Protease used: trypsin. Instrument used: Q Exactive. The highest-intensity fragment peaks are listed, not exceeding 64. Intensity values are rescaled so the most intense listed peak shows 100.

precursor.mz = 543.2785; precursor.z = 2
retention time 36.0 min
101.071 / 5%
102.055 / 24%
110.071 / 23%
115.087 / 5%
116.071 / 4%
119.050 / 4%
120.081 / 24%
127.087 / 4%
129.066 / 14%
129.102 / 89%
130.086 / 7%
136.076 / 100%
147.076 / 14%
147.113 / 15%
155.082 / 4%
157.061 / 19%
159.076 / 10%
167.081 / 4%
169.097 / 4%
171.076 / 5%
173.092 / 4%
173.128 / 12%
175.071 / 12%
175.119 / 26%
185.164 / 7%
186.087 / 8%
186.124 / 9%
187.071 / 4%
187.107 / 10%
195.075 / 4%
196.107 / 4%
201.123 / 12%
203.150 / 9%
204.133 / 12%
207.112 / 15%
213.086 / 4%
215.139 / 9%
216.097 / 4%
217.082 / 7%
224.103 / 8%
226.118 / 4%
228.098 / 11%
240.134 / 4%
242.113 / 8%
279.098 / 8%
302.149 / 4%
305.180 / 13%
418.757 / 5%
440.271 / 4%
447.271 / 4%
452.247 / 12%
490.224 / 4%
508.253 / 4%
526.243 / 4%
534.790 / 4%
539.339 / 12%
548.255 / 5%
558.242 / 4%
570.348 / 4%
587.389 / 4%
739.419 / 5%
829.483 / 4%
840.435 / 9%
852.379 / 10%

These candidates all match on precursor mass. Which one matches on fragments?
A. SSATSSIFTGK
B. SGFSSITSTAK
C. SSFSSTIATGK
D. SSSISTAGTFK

A (SSATSSIFTGK).

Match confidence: very high, 99%
Peak assignments: 129.102: y1-H2O; 120.081: imm(F); 157.061: b2-H2O; 147.113: y1; 147.076: a2; 305.180: y3; 452.247: y4; 175.071: b2; 204.133: y2; 228.098: b3-H2O; 187.107: y2-NH3; 840.435: y8; 186.124: y2-H2O; 130.086: y1-NH3